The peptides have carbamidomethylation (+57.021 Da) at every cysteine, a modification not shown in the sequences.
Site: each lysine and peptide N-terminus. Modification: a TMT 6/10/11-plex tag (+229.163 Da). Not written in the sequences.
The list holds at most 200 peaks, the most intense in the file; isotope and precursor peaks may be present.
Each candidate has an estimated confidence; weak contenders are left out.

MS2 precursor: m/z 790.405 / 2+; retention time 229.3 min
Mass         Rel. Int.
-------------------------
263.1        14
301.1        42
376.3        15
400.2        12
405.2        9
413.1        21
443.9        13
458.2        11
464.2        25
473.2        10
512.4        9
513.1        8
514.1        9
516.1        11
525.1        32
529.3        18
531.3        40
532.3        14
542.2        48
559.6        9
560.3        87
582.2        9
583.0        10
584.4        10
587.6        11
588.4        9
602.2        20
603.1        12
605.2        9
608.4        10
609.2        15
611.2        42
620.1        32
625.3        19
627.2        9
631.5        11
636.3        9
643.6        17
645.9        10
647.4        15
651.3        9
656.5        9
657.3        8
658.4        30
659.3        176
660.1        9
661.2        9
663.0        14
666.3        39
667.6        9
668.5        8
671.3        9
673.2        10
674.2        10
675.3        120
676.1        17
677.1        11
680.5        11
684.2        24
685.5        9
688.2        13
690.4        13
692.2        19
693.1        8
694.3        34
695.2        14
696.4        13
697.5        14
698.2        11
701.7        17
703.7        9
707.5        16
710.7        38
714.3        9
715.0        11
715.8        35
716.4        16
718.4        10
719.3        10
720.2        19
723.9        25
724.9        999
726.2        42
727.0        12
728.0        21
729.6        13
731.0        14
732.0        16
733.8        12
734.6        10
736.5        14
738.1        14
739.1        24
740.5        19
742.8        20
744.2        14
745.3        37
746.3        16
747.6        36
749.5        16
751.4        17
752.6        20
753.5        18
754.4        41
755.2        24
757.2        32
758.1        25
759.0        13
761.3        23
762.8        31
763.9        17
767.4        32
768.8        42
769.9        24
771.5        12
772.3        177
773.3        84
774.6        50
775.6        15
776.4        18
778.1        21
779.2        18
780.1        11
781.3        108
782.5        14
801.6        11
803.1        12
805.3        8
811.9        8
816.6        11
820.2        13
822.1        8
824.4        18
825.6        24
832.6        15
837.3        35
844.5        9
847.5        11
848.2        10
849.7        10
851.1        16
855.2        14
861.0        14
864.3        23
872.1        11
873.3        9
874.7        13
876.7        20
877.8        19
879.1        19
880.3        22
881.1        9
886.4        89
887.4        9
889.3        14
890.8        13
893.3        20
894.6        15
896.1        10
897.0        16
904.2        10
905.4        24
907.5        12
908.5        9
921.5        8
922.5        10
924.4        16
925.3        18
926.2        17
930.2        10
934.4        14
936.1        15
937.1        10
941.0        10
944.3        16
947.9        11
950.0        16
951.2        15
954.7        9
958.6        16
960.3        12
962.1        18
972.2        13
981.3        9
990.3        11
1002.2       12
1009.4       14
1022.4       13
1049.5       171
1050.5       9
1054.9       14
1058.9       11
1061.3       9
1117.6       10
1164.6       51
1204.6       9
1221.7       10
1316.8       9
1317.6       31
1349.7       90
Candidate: DLAEDLYDGQVL
Assignment confidence: 90%
Competing matches: n/a
Modifications: only the fixed ones; Molecular formula: C67[13C]4H111N14[15N]O25; Monoisotopic mass: 1578.7980 Da; Taxon: Rattus norvegicus; Cleavage: one end was not made by the enzyme; Order not fixed by the main ion series: D1-E4, G9-Q10, V11-L12
Annotation: y(5) 531.3 | y(6) +Y 694.3 | b(4) 658.4 | b(5) +D 773.3 | b(6) +L 886.4 | b(7) +Y 1049.5 | b(8) +D 1164.6 | b(10) +GQ 1349.7 | y(8)-NH3 905.4 | a(5) 745.3 | precursor-H2O(2+) 781.3 | y(5)+i 532.3 | y(6)+i 695.2 | b(6)+i 887.4 | b(7)+i 1050.5

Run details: The sample comes from Rattus norvegicus. Recorded for this sample: strain: Han Wistar (RjHan:WI); time: 12 weeks on diet; diet: CDAA and CSAA animals mixed in one TMT plex. Proteolysis: trypsin. The spectra come from Orbitrap Fusion Lumos, and fragmentation was by CID. Fragments were measured at unit resolution, so match them within 0.5 m/z.